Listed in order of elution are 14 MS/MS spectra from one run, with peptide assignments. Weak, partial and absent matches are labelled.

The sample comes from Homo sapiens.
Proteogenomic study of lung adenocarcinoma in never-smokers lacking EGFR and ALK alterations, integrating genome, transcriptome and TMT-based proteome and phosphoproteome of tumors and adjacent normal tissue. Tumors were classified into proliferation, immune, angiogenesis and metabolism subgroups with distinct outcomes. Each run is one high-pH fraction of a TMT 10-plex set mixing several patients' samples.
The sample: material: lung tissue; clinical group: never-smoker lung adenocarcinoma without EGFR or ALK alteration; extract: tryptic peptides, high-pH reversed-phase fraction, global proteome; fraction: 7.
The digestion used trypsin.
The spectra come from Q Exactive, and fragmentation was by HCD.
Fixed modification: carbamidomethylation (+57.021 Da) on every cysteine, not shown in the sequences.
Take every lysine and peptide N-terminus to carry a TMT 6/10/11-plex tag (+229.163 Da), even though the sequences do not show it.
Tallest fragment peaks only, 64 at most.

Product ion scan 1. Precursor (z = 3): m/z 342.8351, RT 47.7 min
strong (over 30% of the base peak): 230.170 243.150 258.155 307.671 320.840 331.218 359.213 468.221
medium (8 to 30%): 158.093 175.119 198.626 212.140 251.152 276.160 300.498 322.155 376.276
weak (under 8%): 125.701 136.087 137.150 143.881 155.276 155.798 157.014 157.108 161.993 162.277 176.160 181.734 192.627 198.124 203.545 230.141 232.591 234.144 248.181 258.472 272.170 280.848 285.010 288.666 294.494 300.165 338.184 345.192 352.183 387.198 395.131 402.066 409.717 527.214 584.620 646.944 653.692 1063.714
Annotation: -
Candidate peptides: none found

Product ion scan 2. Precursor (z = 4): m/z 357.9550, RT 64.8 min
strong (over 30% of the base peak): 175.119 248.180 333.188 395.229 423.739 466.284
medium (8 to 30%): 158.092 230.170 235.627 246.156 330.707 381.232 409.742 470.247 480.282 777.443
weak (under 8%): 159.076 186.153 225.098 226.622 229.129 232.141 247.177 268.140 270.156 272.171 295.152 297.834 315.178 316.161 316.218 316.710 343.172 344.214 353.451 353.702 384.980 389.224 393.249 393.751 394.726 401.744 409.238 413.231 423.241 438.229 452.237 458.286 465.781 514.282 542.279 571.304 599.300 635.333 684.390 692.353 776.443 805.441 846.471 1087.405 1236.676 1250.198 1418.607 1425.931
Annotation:
175.12,y1 +R
246.16,y2 +A
333.19,y3 +S
470.25,y4 +H
235.63,y4^2
846.47,b5
423.74,b5^2
480.28,b6^2 +I
158.09,y1-NH3
229.13,y2-NH3
315.18,y3-H2O
316.16,y3-NH3
452.24,y4-H2O
226.62,y4-H2O^2
1236.68,b9-H2O
353.45,precursor-H2O^4
353.70,precursor-NH3^4
159.08,int(SA)
225.10,int(HS)
230.17,intact tag
Candidate peptides:
* LMERSIHSAR (0.85)
PTMs: only the fixed ones; Molecular formula: C57[13C]4H106N19[15N]O17S; Intensity explained: 49%; Order not shown by the fragments: L1-S5

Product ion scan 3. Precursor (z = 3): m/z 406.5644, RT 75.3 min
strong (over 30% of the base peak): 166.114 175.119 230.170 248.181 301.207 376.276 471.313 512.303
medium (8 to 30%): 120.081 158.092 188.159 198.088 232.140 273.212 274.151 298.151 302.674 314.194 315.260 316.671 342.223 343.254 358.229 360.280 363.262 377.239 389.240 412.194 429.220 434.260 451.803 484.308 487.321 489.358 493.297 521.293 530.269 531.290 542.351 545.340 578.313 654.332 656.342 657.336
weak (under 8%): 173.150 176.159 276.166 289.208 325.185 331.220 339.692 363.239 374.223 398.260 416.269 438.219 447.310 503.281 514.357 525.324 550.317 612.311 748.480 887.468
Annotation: -
Candidate peptides: unassigned

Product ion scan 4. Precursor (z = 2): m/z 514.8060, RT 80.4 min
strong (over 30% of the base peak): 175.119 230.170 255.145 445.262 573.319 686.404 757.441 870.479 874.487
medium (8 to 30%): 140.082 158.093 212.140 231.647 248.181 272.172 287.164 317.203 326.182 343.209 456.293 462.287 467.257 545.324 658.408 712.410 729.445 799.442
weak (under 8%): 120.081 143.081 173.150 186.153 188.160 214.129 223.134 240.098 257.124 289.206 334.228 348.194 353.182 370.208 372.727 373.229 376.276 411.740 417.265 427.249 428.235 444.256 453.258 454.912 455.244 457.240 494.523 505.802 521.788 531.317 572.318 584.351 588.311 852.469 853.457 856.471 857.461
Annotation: -
Candidate peptides: none found

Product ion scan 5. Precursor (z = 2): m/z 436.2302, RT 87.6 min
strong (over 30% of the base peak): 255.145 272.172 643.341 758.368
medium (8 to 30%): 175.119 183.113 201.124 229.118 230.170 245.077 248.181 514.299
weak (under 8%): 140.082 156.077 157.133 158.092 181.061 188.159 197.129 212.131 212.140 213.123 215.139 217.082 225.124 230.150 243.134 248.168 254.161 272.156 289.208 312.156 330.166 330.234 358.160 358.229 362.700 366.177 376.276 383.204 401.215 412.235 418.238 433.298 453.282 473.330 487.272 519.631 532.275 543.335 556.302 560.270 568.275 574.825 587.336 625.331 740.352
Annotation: -
Candidate peptides: unidentified

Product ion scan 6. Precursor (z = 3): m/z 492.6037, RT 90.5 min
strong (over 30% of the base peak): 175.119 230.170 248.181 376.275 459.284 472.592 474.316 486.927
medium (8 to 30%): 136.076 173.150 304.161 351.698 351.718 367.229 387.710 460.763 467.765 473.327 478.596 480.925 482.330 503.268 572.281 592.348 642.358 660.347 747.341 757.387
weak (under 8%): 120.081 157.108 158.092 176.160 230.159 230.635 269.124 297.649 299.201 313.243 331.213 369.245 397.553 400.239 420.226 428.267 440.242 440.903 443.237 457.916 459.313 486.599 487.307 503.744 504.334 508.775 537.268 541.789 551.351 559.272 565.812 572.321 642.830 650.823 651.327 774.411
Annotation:
175.12,y1 +R
304.16,y2 +E
230.64,y3^2 +R
351.70,y5^2 +LE
774.41,b4
387.71,b4^2
508.78,b6^2 +LE
157.11,y1-H2O
158.09,y1-NH3
443.24,y3-NH3
572.28,y4-NH3
482.33,b2-NH3
642.36,b3-NH3
757.39,b4-NH3
642.83,b8-NH3^2
486.60,precursor-H2O^3
486.93,precursor-NH3^3
230.17,intact tag
Candidate peptides:
* RLCDLERER (0.60)

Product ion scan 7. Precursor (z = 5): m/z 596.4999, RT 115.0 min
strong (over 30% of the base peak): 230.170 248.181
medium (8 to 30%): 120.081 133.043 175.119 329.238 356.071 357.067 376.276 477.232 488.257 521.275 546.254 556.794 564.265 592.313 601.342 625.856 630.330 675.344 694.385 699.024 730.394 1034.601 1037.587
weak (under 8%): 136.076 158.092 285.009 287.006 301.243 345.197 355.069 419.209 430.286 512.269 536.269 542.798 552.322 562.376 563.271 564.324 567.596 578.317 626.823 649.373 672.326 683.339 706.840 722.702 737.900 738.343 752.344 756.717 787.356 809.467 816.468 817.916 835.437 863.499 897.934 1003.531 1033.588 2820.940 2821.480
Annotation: -
Candidate peptides: no peptide assigned

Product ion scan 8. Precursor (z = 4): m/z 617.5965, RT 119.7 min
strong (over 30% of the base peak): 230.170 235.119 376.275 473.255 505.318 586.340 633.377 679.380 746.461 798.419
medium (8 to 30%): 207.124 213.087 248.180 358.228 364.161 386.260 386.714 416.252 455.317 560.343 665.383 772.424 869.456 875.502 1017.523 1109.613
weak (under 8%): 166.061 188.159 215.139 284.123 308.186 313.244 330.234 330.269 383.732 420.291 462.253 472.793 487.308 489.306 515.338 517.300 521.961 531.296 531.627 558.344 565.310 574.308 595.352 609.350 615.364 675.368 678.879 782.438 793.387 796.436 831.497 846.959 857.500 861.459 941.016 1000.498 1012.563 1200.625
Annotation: -
Candidate peptides: unassigned

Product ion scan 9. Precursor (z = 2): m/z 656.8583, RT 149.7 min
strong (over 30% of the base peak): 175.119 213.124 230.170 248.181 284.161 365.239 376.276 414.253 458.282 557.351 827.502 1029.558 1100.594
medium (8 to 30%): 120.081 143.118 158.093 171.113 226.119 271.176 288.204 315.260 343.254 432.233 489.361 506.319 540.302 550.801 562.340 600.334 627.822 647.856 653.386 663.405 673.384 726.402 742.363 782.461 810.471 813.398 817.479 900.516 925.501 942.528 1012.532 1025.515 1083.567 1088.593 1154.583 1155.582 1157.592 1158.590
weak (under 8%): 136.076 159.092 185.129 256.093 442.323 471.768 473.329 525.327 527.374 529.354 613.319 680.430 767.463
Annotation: -
Candidate peptides: no peptide assigned

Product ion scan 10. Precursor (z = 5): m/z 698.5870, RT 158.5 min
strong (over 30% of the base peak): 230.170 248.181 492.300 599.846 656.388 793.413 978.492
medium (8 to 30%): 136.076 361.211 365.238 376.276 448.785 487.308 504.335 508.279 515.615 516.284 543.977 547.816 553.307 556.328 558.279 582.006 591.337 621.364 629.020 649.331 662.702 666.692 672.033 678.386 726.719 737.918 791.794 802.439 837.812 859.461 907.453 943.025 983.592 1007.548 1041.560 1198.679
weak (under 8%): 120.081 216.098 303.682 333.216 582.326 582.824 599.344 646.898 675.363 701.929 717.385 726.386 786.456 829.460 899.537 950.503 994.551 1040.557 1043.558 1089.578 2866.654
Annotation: -
Candidate peptides: no reliable match

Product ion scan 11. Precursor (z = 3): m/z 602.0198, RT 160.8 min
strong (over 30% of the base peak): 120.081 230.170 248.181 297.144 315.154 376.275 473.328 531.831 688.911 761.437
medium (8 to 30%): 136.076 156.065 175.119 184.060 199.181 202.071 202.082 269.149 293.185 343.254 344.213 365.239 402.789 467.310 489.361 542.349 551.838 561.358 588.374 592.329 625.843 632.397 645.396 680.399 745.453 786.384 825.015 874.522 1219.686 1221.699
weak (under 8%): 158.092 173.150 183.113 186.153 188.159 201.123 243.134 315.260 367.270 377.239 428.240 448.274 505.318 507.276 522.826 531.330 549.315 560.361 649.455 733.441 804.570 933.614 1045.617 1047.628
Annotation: -
Candidate peptides: not identified

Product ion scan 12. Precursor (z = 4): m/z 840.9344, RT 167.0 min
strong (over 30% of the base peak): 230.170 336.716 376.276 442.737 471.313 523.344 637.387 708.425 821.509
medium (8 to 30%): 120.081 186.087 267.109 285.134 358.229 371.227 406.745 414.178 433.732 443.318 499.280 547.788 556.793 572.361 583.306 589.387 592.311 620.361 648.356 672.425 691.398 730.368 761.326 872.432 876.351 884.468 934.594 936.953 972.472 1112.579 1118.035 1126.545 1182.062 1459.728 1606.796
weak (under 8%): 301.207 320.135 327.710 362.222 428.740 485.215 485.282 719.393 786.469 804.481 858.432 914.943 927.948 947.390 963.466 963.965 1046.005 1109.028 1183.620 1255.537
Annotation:
376.28,y1 +K
523.34,y2 +F
637.39,y3 +N
708.43,y4 +A
821.51,y5 +L
934.59,y6 +I
301.21,b1 +A
358.23,b2 +G
471.31,b3 +L
572.36,b4 +T
719.39,b5 +M(ox)
620.36,y3-NH3
691.40,y4-NH3
804.48,y5-NH3
884.47,b7-CH4SO
1112.58,b9-CH4SO
1183.62,b10-CH4SO
1459.73,b12-CH4SO
1606.80,b13-CH4SO
443.32,a3
186.09,int(GQ)
267.11,int(HE)
285.13,int(FH)
414.18,int(EFH)
485.22,int(FHEA)
120.08,Imm-F
230.17,intact tag
Candidate peptides:
* AGLTM(ox)NDIDAFEFHEAFSGQILANFK (0.90)
PTMs: oxidation on M5; Molecular formula: C147[13C]8H232N34[15N]2O45S; Intensity explained: 55%; Order not shown by the fragments: N6-Q20

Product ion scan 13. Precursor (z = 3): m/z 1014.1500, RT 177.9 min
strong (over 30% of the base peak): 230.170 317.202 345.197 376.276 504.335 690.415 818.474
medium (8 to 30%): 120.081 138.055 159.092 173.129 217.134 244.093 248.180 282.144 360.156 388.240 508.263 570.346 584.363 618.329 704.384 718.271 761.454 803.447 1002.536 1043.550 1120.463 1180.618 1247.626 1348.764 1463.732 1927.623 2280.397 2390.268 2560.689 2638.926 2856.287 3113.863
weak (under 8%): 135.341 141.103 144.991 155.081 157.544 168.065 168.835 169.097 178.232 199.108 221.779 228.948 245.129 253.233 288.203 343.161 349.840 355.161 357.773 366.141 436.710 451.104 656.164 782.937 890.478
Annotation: -
Candidate peptides: none found

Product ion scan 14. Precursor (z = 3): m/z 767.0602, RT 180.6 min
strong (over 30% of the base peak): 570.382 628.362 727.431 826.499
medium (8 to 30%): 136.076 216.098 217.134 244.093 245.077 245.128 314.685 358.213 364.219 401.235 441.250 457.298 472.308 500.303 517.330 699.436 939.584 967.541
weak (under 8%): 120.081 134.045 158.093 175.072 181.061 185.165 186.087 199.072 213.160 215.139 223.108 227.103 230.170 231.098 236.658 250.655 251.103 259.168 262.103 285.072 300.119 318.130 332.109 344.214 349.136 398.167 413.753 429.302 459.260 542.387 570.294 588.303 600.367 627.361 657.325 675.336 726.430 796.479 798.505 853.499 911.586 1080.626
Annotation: -
Candidate peptides: no confident match